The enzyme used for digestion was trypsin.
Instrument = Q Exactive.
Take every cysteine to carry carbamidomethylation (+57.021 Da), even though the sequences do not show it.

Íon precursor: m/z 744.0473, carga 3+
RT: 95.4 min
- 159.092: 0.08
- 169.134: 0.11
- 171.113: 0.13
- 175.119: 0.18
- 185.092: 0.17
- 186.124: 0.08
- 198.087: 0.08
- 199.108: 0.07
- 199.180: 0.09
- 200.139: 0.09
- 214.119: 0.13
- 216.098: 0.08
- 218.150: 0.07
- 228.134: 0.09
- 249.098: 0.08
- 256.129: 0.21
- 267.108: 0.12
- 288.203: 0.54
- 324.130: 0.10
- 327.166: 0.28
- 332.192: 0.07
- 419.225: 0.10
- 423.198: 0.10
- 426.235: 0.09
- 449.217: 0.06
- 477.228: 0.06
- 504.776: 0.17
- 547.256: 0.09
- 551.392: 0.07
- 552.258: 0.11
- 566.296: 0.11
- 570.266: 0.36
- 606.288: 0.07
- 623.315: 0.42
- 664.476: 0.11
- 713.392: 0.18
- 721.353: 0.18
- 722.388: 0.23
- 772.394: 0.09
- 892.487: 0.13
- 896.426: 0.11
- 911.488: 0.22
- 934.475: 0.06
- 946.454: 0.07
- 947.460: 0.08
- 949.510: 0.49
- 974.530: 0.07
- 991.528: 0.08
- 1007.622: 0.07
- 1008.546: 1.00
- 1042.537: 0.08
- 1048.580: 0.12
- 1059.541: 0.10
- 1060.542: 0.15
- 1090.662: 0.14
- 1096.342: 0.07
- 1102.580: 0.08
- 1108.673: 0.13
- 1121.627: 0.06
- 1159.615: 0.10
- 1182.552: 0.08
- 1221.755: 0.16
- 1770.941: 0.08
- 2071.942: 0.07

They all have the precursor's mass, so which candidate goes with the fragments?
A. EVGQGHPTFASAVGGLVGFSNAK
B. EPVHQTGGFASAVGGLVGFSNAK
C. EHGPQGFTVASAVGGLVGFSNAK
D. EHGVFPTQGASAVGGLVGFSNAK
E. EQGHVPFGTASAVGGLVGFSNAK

Chosen: D (EHGVFPTQGASAVGGLVGFSNAK). b and y ion matches: 11 for A, 11 for B, 13 for C, 16 for D and 11 for E.

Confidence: very strong
Fragment assignments:
ion	m/z
GAS-H2O internal	198.09
y(2)-H2O	200.14
VGG internal	214.12
GAS internal	216.10
y(2)	218.15
AVG internal	228.13
b(2)-H2O	249.10
b(2)	267.11
b(3)	324.13
PTQ internal	327.17
y(3)	332.19
y(4)	419.23
b(4)	423.20
b(9)(2+)	477.23
b(11)-H2O(2+)	547.26
b(5)-H2O	552.26
y(5)	566.30
b(5)	570.27
y(6)-NH3	606.29
y(6)	623.32
y(7)	722.39
y(9)	892.49
b(8)	896.43
y(10)	949.51
y(22)-NH3(2+)	1042.54
y(11)	1048.58
y(12)-NH3	1102.58
b(12)	1182.55